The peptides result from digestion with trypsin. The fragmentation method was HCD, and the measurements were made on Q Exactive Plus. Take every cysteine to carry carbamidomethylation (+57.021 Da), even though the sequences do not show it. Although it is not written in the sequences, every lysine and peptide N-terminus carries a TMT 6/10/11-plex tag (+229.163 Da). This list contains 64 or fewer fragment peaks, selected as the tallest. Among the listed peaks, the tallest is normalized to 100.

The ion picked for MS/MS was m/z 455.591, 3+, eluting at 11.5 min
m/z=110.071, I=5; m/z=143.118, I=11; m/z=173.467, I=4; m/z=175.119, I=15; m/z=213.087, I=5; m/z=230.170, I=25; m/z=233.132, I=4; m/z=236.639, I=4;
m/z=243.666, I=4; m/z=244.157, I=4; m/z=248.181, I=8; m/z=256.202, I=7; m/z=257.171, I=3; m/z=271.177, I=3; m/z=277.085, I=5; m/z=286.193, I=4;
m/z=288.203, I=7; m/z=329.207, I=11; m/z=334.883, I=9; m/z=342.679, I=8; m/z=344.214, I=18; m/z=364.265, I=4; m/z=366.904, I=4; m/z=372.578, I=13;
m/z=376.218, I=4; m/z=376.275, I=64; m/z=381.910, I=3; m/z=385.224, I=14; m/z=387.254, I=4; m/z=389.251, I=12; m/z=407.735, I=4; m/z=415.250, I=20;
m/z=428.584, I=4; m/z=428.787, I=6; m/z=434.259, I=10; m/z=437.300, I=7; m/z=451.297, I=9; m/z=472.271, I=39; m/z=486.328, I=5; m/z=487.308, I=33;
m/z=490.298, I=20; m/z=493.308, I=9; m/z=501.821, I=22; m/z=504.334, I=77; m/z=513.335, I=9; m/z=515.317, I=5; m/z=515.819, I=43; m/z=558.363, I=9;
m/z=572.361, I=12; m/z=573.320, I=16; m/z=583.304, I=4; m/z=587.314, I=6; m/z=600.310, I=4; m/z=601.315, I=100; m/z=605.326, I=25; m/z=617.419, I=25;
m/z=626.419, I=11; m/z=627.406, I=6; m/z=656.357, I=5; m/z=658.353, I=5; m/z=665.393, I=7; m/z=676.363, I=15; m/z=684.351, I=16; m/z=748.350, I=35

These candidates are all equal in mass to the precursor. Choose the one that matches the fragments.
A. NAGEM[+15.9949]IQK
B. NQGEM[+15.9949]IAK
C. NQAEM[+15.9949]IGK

Answer: A

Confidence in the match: firm
Matched peaks:
m/z 230.170: intact tag
m/z 244.157: y2-NH3^2
m/z 277.085: int(EM[+15.9949])
m/z 344.214: b1
m/z 376.275: y1
m/z 387.254: a2
m/z 415.250: b2
m/z 434.259: precursor-CH4SO^3
m/z 472.271: b3
m/z 486.328: y2-H2O
m/z 487.308: y2-NH3
m/z 504.334: y2
m/z 573.320: a4
m/z 583.304: b4-H2O
m/z 601.315: b4
m/z 617.419: y3
m/z 684.351: b5-CH4SO
m/z 748.350: b5